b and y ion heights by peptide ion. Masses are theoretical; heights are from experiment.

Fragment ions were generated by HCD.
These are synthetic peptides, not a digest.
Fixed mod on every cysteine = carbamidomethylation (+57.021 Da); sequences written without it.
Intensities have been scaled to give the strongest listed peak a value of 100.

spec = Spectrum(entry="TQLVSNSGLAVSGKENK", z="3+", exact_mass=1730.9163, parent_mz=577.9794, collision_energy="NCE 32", mz=[230.114, 645.836, 751.912, 695.370, 662.347, 832.452, 261.156, 761.415, 343.198, 147.113, 575.315, 1002.558, 1290.665, 545.299, 1089.590, 945.536, 602.320, 501.783], intensity=[100, 56, 45, 39, 38, 36, 34, 26, 24, 15, 14, 14, 13, 11, 7, 6, 6, 4], ion=["b2", "y13^2", "y15^2", "y14^2", "y6", "y8", "y2", "y7", "b3", "y1", "y5", "y10", "y13", "y11^2", "y11", "y9", "y12^2", "y10^2"])

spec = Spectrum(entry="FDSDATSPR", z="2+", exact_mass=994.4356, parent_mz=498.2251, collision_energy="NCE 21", mz=[733.348, 263.103, 460.251, 531.289, 848.374, 646.315, 359.204, 350.135, 465.162, 536.199, 272.172, 367.177, 637.246, 724.278, 424.691, 175.119], intensity=[100, 72, 34, 29, 24, 21, 20, 11, 10, 8, 8, 6, 4, 1, 1, 1], ion=["y7", "b2", "y4", "y5", "y8", "y6", "y3", "b3", "b4", "b5", "y2", "y7^2", "b6", "b7", "y8^2", "y1"])

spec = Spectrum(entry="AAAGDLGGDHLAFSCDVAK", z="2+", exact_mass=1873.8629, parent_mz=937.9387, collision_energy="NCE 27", mz=[745.359, 866.902, 831.383, 897.413, 1376.626, 218.150, 317.218, 1049.501, 978.464, 679.308, 826.376, 779.833, 1147.556, 1010.498, 1196.569, 865.380, 688.817, 147.113, 1319.605, 1558.659, 1657.728, 499.251, 386.167, 802.872, 728.321, 1728.765, 829.367, 1489.710], intensity=[100, 84, 71, 64, 58, 52, 47, 47, 43, 43, 42, 40, 40, 37, 33, 31, 31, 30, 30, 30, 29, 26, 24, 22, 20, 15, 14, 13], ion=["y14^2", "y17^2", "y16^2", "y8", "y13", "y2", "y3", "b12", "b11", "y6", "y7", "b16^2", "y10", "y9", "b13", "b10", "y13^2", "y1", "y12", "b16", "b17", "b6", "b5", "y15^2", "b9", "b18", "b17^2", "y14"])

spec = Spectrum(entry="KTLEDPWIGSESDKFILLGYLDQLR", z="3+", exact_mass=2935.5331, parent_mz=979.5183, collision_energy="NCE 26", mz=[980.507, 864.457, 977.518, 977.541, 587.304, 1090.625, 1175.626, 923.965, 983.520, 867.423, 1037.049, 807.436, 1203.710, 416.262, 870.436, 531.289, 644.373, 472.277, 230.150, 1350.778, 739.940, 1404.726, 175.119, 1065.560, 1233.139, 1297.661, 1354.203, 1034.060, 1256.616, 1040.541, 1127.573, 1147.091, 288.203, 343.234, 949.007, 840.970, 1261.147, 1458.675, 1381.718, 905.491, 793.888, 684.356, 797.454, 729.841], intensity=[100, 74, 54, 54, 40, 32, 28, 27, 24, 23, 21, 16, 13, 11, 8, 8, 8, 7, 6, 5, 5, 4, 4, 4, 4, 4, 4, 4, 3, 3, 3, 3, 2, 2, 2, 2, 2, 2, 2, 2, 1, 1, 1, 1], ion=["b17^2", "y7", "y17^2", "y8", "b5", "y9", "y20^2", "b16^2", "b8", "b15^2", "b18^2", "y6", "y10", "y3", "b7", "y4", "y5", "b4", "b2", "y11", "y12^2", "y24^2", "y1", "b19^2", "y21^2", "y22^2", "y23^2", "y18^2", "b11", "b9", "b10", "b20^2", "y2", "b3", "y16^2", "y14^2", "b22^2", "b13", "b24^2", "y15^2", "b14^2", "b6", "y13^2", "b13^2"])

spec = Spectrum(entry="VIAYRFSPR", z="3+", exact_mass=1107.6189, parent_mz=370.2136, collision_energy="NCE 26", mz=[448.741, 505.283, 506.272, 413.222, 213.160, 175.119, 359.204, 272.172, 331.690, 662.373], intensity=[100, 49, 8, 4, 3, 2, 1, 1, 1, 1], ion=["y7^2", "y8^2", "y4", "y6^2", "b2", "y1", "y3", "y2", "y5^2", "y5"])

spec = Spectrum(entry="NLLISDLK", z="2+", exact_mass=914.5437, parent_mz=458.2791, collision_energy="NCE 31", mz=[688.424, 575.340, 260.197, 462.256, 228.134, 341.218, 147.113, 375.224, 801.508], intensity=[100, 61, 38, 35, 33, 19, 9, 6, 4], ion=["y6", "y5", "y2", "y4", "b2", "b3", "y1", "y3", "y7"])

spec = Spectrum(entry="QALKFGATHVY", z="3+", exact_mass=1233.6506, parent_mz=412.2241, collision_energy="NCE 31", mz=[182.081, 647.315, 794.383, 461.743, 281.150, 519.256, 418.208, 518.285, 590.293, 527.296, 200.103, 477.761, 397.695, 295.650, 922.478, 553.803, 817.457, 716.409], intensity=[100, 83, 68, 64, 59, 51, 48, 44, 30, 17, 10, 9, 8, 8, 6, 5, 4, 2], ion=["y1", "y6", "y7", "y8^2", "y2", "y4", "y3", "y9^2", "y5", "b10^2", "b2", "b9^2", "y7^2", "y5^2", "y8", "y10^2", "b8", "b7"])

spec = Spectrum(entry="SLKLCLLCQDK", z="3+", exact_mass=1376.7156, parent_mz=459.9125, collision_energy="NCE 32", mz=[550.229, 147.113, 602.333, 663.313, 201.123, 715.417, 262.140, 589.307, 390.198, 776.397, 936.428, 1049.512, 301.670, 645.849, 332.160, 329.218, 275.618, 828.501], intensity=[100, 66, 60, 44, 40, 33, 26, 23, 20, 12, 12, 9, 8, 4, 4, 4, 4, 3], ion=["y4", "y1", "b5", "y5", "b2", "b6", "y2", "y9^2", "y3", "y6", "y7", "y8", "b5^2", "y10^2", "y5^2", "b3", "y4^2", "b7"])

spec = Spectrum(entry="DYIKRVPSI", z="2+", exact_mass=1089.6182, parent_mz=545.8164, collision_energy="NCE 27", mz=[699.451, 488.303, 406.771, 279.098, 812.535, 316.187, 571.356, 775.446, 480.269, 676.378, 350.229, 392.182, 415.255, 436.753, 219.134, 132.102, 959.531, 388.227, 872.499], intensity=[100, 97, 64, 64, 55, 48, 40, 35, 24, 15, 11, 9, 7, 7, 5, 5, 3, 3, 1], ion=["y6", "y8^2", "y7^2", "b2", "y7", "y3", "y5", "b6", "b8^2", "b5", "y6^2", "b3", "y4", "b7^2", "y2", "y1", "b8", "b6^2", "b7"])

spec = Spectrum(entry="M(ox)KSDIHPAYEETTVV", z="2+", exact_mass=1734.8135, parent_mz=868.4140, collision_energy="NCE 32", mz=[728.340, 659.293, 594.771, 709.816, 217.155, 760.340, 276.138, 478.197, 1317.578, 1059.493, 896.429, 591.281, 530.250, 1188.535, 809.875, 413.200, 448.718, 1008.488, 1418.626, 1145.547, 118.086], intensity=[100, 51, 31, 30, 30, 30, 28, 21, 17, 16, 16, 15, 14, 11, 8, 8, 7, 7, 6, 5, 3], ion=["b6", "b11^2", "b10^2", "b12^2", "y2", "b13^2", "b2", "b4", "b11", "b9", "b8", "b5", "b9^2", "b10", "b14^2", "b7^2", "b8^2", "y9", "b12", "y10", "y1"])